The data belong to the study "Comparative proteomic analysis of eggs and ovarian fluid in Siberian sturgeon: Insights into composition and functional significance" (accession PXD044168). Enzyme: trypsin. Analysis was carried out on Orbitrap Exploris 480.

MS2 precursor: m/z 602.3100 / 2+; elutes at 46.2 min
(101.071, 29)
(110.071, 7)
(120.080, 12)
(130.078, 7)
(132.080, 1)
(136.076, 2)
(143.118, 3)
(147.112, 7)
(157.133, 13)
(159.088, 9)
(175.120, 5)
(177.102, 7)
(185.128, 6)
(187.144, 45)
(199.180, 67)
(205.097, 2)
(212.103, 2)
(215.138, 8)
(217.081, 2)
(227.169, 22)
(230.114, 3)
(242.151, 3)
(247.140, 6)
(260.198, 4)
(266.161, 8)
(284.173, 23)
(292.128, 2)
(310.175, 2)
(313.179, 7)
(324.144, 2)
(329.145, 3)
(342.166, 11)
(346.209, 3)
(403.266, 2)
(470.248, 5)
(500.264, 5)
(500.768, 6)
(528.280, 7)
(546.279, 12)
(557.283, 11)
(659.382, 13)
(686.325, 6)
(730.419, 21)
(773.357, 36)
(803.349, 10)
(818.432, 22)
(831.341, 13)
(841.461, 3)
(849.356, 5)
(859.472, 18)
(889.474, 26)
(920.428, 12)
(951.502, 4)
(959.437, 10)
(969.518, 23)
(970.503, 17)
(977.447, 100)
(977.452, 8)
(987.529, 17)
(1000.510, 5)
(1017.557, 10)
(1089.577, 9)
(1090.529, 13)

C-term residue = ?
Residue: lysine (K).

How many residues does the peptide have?
10 amino acid residues.

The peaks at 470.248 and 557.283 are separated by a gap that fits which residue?
The difference is 87.035, which corresponds to serine (S), residue mass 87.032.

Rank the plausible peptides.
LLGFSESWHK - 99%

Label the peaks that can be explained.
imm. H (110.071), imm. F (120.080), y1 (147.112), a2 (199.180), y2-H2O (266.161), y2 (284.173), GFS internal (292.128), y3 (470.248), y4 (557.283), y5 (686.325), y6 (773.357), y7 (920.428), y8-H2O (959.437), y8 (977.447), y9 (1090.529)

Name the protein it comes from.
Vitellogenin (EOD39_12989, A0A662YPP2, Acipenser ruthenus), residues 1285 to 1294.

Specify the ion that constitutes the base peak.
m/z 977.447 = y8; the last 8 residues (GFSESWHK), charge 1+.

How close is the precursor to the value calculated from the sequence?
The theoretical value, m/z 602.3115, yields a relative error of -2.5 ppm.